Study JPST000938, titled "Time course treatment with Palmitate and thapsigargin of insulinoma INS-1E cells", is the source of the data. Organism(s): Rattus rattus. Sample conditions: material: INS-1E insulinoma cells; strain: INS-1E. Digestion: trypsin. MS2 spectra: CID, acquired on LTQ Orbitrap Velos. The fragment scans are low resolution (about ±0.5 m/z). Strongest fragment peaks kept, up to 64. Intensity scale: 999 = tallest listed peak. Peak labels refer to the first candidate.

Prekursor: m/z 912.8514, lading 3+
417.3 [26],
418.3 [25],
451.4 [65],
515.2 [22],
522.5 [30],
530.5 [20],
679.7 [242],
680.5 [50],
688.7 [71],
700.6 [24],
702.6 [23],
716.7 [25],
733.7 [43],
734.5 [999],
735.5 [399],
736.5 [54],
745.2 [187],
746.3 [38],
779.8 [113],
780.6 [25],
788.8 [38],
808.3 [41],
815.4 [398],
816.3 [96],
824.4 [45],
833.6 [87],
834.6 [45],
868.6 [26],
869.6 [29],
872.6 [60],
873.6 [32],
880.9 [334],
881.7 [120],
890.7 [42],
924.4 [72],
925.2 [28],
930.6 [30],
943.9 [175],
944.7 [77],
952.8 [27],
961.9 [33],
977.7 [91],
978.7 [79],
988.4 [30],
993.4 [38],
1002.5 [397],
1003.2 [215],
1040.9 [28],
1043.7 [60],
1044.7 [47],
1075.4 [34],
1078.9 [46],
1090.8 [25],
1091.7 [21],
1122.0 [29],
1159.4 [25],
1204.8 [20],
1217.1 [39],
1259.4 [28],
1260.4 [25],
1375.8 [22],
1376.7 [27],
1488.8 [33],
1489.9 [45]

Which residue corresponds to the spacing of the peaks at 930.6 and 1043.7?
The spacing comes out at 113.1. That corresponds to leucine or isoleucine (L/I), residue mass 113.1.

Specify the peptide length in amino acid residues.
21 residues.

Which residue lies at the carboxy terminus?
K = lysine.

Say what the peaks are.
ion	m/z
y1	451.4
y4	734.5
y5	833.6
y5(2+)	417.3
y6	890.7
y7	977.7
y8	1090.8
b4	702.6
b6	930.6
b7	1043.7
b10	1375.8
b11(2+)	745.2
b14(2+)	880.9
b17(2+)	1002.5
y6-18	872.6
b10-18(2+)	679.7
b12-18(2+)	779.8
b16-18(2+)	943.9
y4 iso1	735.5
y5 iso1	834.6
b7 iso1	1044.7
y8 iso1	1091.7

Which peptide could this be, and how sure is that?
- [iTRAQ8plex]-IGNILDLC[Carbamidomethyl]TALSALSGVPADK[iTRAQ8plex] - 99%

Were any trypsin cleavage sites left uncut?
No missed cleavages.

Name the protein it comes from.
Ubiquitin carboxyl-terminal hydrolase 15 (Usp15, Q9R085, Rattus norvegicus), residues 470 to 490.

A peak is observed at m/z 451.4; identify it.
The identity of the m/z 451.4 peak is y1: the last residue (K), charge 1+.